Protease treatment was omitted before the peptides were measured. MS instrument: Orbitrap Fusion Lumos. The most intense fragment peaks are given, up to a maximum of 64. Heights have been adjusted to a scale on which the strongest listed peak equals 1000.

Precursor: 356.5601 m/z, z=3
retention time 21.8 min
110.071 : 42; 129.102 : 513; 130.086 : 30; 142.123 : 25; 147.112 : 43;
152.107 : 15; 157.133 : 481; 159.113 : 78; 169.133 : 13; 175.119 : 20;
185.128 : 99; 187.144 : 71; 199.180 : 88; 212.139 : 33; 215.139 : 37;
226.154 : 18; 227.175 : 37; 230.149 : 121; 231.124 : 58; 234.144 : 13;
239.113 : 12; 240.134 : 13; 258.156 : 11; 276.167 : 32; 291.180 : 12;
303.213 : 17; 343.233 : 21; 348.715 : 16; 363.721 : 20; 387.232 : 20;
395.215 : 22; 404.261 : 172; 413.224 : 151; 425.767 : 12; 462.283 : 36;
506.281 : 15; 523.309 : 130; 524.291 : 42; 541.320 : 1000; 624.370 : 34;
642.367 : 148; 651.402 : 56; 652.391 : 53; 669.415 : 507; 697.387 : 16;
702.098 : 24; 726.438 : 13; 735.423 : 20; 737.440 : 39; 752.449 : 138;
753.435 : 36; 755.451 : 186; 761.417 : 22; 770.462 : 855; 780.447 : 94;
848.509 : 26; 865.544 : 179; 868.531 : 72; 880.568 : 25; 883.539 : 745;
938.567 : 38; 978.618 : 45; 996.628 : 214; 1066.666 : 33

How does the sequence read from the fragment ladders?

The precursor sits at m/z 356.5601 with charge 3+, so the neutral mass is 1066.658 Da.

Reading the y ions from the C-terminus, with water plus a proton (19.018) as the start:
y1 147.112: +128.094 = K
y2 303.213: +156.101 = R
y3 404.261: +101.048 = T
y4 541.320: +137.059 = H
y5 669.415: +128.095 = K
y6 770.462: +101.047 = T
y7 883.539: +113.077 = L/I
y8 996.628: +113.089 = L/I
Remainder from the last y ion to MH+: 71.04 = A

The peptide that matches is ALLTKHTRK, with a calculated mass of 1066.661 Da. The ladders do not distinguish L from I.

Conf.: 0.99
Interpreted peaks: 110.071: imm H, 129.102: y1-H2O, 130.086: y1-NH3, 147.112: y1, 157.133: a2, 185.128: b2, 187.144: internal-LT-CO, 199.180: internal-LL-CO, 212.139: internal-TK-H2O, 215.139: internal-LT, 227.175: internal-LL, 230.149: internal-TK, 239.113: internal-HT, 258.156: internal-TR, 303.213: y2, 343.233: internal-LTK, 387.232: y3-NH3, 395.215: internal-HTR, 404.261: y3, 523.309: y4-H2O, 524.291: y4-NH3, 541.320: y4, 651.402: y5-H2O, 652.391: y5-NH3, 669.415: y5, 752.449: y6-H2O, 753.435: y6-NH3, 770.462: y6, 883.539: y7, 978.618: y8-H2O, 996.628: y8